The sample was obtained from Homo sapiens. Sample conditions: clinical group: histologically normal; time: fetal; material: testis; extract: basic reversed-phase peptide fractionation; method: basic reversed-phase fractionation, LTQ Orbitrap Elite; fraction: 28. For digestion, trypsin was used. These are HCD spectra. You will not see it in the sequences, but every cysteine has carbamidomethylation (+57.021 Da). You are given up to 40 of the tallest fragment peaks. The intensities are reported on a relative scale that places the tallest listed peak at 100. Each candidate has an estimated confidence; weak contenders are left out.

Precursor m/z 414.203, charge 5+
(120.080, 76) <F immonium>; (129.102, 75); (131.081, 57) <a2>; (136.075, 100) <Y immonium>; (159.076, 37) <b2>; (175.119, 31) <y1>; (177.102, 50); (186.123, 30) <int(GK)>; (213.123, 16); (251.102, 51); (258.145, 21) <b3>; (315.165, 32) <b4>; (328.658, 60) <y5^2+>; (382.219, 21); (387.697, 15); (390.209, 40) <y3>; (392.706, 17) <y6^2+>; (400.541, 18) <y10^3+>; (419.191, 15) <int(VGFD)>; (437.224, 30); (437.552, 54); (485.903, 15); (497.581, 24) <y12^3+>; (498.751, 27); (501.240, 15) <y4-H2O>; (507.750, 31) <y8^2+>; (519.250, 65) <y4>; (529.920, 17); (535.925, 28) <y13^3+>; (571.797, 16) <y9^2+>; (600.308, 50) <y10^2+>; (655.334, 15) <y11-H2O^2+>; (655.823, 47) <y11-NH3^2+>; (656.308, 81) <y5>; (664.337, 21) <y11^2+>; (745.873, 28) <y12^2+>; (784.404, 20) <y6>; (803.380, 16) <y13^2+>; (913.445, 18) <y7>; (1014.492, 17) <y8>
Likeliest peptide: SAVGFDYQGKTEKHESQR (0.99)
Mods: none | Theoretical neutral mass: 2065.9817 Da | Bond coverage: 15 of 17 | Taxon: Homo sapiens | Precursor neutral mass: 2065.979 Da | Residues the ladder does not order: S1-A2, S16-Q17